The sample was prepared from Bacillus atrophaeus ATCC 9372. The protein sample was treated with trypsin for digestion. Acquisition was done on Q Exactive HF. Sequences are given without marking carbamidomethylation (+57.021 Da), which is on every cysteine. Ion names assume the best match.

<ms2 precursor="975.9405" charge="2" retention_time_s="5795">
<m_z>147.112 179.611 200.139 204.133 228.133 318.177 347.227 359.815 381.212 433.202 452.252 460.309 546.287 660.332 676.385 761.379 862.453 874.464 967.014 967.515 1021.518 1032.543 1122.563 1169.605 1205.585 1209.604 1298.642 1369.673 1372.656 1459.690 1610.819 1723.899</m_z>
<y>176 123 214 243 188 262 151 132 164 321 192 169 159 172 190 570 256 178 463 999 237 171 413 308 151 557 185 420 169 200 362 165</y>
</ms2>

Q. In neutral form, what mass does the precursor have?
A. Mass (neutral) 1949.866 Da, computed as (m/z − 1.00728) × 2.

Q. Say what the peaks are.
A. 147.112 y1; 204.133 y2; 318.177 y3; 433.202 y4; 546.287 y5; 660.332 y6; 761.379 y7; 874.464 y8; 1021.518 y9; 1122.563 y10; 1209.604 y11; 1372.656 y12; 1459.690 y13

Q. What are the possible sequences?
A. TENM(+15.99)SYSTFITNLDNGK - firm, 99%
Further peaks fit a co-eluting peptide: QVIGAIAEHQLDSELSLK (2+, m/z 976.03): 228.133 b2; 347.227 y3; 460.309 y4; 676.385 y6; 1169.605 y10